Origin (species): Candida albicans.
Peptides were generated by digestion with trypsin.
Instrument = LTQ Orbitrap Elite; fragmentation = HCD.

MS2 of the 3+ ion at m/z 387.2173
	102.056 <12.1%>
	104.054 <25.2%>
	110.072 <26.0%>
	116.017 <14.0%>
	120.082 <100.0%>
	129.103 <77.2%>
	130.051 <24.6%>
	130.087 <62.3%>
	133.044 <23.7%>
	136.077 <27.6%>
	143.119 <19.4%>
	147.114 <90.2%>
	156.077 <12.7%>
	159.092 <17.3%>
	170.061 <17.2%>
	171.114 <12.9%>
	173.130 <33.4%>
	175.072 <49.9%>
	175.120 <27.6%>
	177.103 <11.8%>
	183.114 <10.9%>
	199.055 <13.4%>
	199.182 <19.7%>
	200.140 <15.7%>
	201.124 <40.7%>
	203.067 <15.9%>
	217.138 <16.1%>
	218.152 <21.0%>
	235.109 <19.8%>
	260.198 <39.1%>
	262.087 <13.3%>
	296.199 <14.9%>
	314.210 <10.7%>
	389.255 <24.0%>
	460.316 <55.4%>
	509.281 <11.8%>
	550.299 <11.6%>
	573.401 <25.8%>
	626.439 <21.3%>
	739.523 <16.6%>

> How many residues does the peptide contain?
9 residues.

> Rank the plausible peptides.
C(+57.02)EMLLRPIK, 0.99

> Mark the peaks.
147.114 is y1+ | 129.103 is y1-H2O+ | 130.087 is y1-NH3+ | 260.198 is y2+ | 104.054 is imm M | 133.044 is a1+ | 626.439 is y5+ | 739.523 is y6+ | 262.087 is a2+ | 102.056 is imm E

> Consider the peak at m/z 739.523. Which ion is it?
The signal at m/z 739.523 corresponds to y6+, namely the last 6 residues (LLRPIK), charge 1+.

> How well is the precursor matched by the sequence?
The computed m/z is 387.2157; the error is therefore +4.1 ppm.